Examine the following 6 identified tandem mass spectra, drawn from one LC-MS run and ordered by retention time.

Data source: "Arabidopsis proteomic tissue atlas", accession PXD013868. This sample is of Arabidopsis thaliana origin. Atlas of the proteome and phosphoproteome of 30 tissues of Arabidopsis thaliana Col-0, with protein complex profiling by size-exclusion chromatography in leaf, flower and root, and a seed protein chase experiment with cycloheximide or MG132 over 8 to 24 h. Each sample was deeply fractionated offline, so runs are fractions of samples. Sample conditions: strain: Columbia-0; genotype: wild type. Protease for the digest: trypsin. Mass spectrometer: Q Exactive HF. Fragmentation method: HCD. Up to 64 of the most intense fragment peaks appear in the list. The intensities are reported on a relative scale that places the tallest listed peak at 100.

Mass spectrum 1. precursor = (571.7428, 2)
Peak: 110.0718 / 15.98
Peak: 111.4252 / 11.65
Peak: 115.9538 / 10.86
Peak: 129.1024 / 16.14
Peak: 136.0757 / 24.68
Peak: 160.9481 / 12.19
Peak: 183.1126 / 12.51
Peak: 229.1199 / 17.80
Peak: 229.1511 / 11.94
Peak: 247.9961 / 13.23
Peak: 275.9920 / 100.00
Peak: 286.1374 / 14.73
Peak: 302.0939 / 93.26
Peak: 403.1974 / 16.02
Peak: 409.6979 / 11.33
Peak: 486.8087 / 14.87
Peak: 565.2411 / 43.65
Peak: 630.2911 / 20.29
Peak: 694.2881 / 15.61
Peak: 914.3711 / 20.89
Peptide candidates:
1. LDGYEGGEM[+15.9949]R - very likely
Backbone bonds with an ion: 4 of 9
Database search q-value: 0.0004
Interpreted peaks: 565.2411 [y5+], 694.2881 [y6+], 914.3711 [y8+], 229.1199 [b2+], 286.1374 [b3+], 630.2911 [y6-CH4SO+], 136.0757 [immonium Y]

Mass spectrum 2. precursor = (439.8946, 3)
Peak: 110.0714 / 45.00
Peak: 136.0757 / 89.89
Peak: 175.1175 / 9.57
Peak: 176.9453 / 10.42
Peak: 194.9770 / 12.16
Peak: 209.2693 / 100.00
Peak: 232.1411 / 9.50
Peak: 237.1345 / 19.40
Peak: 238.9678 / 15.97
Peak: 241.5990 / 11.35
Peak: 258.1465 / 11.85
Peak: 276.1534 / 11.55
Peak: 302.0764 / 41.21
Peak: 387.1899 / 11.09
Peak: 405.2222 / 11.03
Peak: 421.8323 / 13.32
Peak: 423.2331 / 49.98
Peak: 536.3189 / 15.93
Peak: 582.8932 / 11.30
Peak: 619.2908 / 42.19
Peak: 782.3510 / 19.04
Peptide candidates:
1. HVSVLYDVEEK - near certain
Backbone bonds with an ion: 5 of 10
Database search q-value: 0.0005
Interpreted peaks: 276.1534 [y2+], 619.2908 [y5+], 782.3510 [y6+], 237.1345 [b2+], 423.2331 [b4+], 536.3189 [b5+], 258.1465 [y2-H2O+], 387.1899 [y3-H2O+], 405.2222 [b4-H2O+], 110.0714 [immonium H], 136.0757 [immonium Y]

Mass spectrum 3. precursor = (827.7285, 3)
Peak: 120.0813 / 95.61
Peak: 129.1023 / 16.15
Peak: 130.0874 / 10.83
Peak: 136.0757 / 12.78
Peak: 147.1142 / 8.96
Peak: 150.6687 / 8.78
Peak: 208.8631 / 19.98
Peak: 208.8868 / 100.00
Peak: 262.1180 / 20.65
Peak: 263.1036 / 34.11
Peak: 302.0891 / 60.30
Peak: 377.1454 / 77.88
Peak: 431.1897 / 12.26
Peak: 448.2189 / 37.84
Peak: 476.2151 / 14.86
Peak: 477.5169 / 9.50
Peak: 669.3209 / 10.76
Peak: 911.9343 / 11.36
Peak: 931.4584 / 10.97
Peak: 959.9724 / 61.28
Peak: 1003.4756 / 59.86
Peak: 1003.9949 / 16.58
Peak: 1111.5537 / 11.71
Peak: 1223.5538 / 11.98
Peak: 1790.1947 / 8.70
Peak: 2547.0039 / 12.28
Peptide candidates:
1. GGFDVSPTQQQLYEEHYNQIK - very likely
Backbone bonds with an ion: 7 of 20
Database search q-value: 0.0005
Interpreted peaks: 147.1142 [y1+], 931.4584 [y7+], 1223.5538 [y9+], 959.9724 [y15++], 1003.4756 [y16++], 262.1180 [b3+], 377.1454 [b4+], 476.2151 [b5+], 129.1023 [y1-H2O+], 130.0874 [y1-NH3+], 448.2189 [a5+], 263.1036 [int(FD)], 120.0813 [immonium F], 136.0757 [immonium Y]

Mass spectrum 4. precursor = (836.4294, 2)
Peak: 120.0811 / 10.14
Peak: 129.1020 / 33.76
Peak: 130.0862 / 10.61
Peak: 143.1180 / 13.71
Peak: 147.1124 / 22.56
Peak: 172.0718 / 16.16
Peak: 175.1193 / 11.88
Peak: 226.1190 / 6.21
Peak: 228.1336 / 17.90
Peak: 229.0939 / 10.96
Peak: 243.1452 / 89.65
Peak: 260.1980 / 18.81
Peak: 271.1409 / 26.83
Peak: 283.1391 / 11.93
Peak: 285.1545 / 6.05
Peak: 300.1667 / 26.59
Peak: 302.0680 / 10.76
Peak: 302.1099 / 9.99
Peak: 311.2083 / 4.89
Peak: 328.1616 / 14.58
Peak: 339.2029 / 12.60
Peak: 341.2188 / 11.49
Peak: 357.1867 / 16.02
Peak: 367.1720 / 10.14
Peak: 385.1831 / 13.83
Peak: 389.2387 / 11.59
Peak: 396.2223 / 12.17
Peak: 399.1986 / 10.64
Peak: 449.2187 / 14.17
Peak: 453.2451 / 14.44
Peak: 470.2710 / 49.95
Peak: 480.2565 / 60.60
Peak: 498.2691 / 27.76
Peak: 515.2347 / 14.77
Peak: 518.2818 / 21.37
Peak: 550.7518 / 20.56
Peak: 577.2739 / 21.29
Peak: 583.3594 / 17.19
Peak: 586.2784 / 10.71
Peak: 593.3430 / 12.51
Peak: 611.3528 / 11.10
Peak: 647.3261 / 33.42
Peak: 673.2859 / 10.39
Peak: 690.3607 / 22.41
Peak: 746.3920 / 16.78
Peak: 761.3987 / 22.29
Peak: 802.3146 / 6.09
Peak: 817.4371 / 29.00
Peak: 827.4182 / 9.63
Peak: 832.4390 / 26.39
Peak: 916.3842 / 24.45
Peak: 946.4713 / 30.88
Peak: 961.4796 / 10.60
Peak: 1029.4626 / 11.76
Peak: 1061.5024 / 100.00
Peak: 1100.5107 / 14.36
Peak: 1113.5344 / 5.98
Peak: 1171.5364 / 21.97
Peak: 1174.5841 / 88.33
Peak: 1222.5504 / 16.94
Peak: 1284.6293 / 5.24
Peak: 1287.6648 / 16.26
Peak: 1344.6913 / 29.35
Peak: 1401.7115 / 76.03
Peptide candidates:
1. GGGVGGLIDEAVEEEIK - near certain
Backbone bonds with an ion: 14 of 16
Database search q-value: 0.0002
Interpreted peaks: 147.1124 [y1+], 260.1980 [y2+], 389.2387 [y3+], 518.2818 [y4+], 647.3261 [y5+], 746.3920 [y6+], 817.4371 [y7+], 946.4713 [y8+], 1061.5024 [y9+], 1174.5841 [y10+], 1287.6648 [y11+], 1344.6913 [y12+], 1401.7115 [y13+], 172.0718 [b3+], 271.1409 [b4+], 328.1616 [b5+], 385.1831 [b6+], 498.2691 [b7+], 611.3528 [b8+], 129.1020 [y1-H2O+], 130.0862 [y1-NH3+], 367.1720 [b6-H2O+], 480.2565 [b7-H2O+], 593.3430 [b8-H2O+], 243.1452 [a4+], 300.1667 [a5+], 357.1867 [a6+], 470.2710 [a7+], 583.3594 [a8+], 827.4182 [parent-H2O++], 228.1336 [int(GGL)], 341.2188 [int(GGLI)]

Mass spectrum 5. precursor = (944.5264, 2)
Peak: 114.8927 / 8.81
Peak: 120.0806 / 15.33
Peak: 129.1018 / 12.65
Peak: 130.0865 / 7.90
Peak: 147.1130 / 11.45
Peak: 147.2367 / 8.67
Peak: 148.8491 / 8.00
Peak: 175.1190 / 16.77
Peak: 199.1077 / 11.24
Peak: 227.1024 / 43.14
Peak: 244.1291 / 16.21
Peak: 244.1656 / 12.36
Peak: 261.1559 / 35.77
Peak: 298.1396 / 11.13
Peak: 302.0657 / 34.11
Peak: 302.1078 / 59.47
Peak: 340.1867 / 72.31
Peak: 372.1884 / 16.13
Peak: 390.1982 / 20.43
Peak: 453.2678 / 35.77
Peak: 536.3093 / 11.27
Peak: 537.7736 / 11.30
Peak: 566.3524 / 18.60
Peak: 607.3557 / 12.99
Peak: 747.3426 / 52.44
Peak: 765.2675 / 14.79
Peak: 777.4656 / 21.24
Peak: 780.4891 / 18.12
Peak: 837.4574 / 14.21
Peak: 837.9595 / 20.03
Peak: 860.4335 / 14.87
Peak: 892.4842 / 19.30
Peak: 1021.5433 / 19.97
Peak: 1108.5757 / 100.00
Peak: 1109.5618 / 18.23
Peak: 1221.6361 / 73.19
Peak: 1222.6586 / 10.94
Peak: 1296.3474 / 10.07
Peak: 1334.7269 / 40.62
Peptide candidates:
1. LTPELLLSEDGLGYVLR - near certain
Backbone bonds with an ion: 9 of 16
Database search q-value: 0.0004
Interpreted peaks: 175.1190 [y1+], 607.3557 [y5+], 777.4656 [y7+], 892.4842 [y8+], 1021.5433 [y9+], 1108.5757 [y10+], 1221.6361 [y11+], 1334.7269 [y12+], 837.4574 [y15++], 780.4891 [b7+], 536.3093 [b5-H2O+], 340.1867 [int(PEL)], 453.2678 [int(PELL)], 566.3524 [int(PELLL)], 837.9595 [y15++ M+1]

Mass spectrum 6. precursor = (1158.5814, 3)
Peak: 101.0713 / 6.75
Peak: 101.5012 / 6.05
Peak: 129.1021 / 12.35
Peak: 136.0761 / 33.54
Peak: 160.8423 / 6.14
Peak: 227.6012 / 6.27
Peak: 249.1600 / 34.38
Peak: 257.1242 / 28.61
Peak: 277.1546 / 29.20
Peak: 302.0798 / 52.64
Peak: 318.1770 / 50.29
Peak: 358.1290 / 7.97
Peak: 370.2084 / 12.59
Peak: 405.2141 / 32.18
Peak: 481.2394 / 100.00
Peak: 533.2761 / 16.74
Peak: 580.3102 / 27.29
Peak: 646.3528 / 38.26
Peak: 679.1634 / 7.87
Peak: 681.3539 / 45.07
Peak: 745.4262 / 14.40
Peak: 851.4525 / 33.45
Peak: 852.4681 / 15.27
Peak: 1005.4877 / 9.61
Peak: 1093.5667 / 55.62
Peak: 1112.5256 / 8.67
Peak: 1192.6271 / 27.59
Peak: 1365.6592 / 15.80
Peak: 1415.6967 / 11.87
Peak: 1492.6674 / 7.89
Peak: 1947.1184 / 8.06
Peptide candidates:
1. YLQQLVMESLGKEFDLDGNTVNQGLTVYGNK - very likely
Backbone bonds with an ion: 13 of 30
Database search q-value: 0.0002
Interpreted peaks: 318.1770 [y3+], 481.2394 [y4+], 580.3102 [y5+], 681.3539 [y6+], 851.4525 [y8+], 1093.5667 [y10+], 1192.6271 [y11+], 277.1546 [b2+], 405.2141 [b3+], 533.2761 [b4+], 646.3528 [b5+], 745.4262 [b6+], 1005.4877 [b8+], 129.1021 [y1-H2O+], 249.1600 [a2+], 257.1242 [int(QQ)], 370.2084 [int(LQQ)], 101.0713 [immonium Q], 136.0761 [immonium Y]